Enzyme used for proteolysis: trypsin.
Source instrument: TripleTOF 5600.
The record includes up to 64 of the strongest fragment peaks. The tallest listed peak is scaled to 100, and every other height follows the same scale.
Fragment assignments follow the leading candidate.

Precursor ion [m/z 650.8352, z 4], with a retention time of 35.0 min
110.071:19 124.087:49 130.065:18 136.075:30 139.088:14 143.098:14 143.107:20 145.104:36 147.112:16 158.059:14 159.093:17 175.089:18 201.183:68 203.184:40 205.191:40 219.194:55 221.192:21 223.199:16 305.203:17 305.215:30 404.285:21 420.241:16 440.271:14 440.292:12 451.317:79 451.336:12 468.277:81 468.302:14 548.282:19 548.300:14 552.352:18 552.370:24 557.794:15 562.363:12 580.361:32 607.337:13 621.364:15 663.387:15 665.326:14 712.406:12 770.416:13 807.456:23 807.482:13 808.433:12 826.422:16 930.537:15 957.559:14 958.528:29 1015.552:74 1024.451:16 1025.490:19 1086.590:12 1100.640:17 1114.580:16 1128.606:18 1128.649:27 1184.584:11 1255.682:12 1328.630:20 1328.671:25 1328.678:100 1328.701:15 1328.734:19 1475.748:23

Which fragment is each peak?
- 451.317: y1 +K(itraq8)
- 552.370: y2 +T
- 712.406: y3 +C(cam)
- 468.277: b1 +(itraq8)-Y
- 1114.580: b6
- 557.794: b6^2+
- 607.337: b7^2+ +V
- 1328.678: b8 +D
- 1475.748: b9 +F
- 770.416: b3-NH3
- 1086.590: a6
- 136.075: Y immonium
- 305.215: whole tag

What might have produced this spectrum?
(itraq8)-YYRPTEVDFLQGDC(cam)TK(itraq8) - very high

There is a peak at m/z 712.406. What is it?
m/z 712.406 is y3: the last 3 residues (CTK), charge 1+.

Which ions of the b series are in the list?
b1, b6, b7, b8 and b9.

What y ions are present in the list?
y1, y2 and y3.